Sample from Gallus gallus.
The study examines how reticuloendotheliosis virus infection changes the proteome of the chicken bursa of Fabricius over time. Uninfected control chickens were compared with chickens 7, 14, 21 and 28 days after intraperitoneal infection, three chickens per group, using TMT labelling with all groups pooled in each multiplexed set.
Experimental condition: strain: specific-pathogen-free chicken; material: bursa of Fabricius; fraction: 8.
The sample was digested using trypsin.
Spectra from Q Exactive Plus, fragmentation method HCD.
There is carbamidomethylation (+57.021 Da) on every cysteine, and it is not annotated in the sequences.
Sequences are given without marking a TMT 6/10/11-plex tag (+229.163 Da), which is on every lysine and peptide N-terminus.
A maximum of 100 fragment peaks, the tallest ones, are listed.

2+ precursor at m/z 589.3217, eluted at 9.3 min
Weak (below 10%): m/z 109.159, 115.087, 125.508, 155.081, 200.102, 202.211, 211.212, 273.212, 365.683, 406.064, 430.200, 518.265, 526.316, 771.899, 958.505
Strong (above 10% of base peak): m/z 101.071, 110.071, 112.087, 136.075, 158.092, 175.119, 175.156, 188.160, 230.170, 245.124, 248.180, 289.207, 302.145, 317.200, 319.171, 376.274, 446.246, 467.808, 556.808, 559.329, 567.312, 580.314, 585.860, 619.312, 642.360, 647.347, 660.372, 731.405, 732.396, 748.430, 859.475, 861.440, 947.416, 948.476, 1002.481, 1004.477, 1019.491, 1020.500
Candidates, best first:
* SEITAQGSR: 0.99
Modifications: only the fixed ones
Chemical formula: C45[13C]4H85N14[15N]O18
Precursor mass error: -1.1 ppm
Matched intensity: 51%
Bond coverage: 7 of 8
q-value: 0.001
Species: Gallus gallus
Precursor neutral mass: 1176.629 Da
Stretches of unproven order: G7-S8
Explained peaks: y1 (175.119) | y3 (319.171) | y5 (518.265) | y6 (619.312) | y7 (732.396) | y8 (861.440) | b1 (317.200) | b2 (446.246) | b3 (559.329) | b4 (660.372) | b5 (731.405) | b6 (859.475) | y1-NH3 (158.092) | y2-NH3 (245.124) | y3-NH3 (302.145) | y4-NH3 (430.200) | b4-H2O (642.360) | a1 (289.207) | parent-H2O++ (580.314) | imm Q (101.071) | imm R-NH3 (112.087) | intact tag (230.170)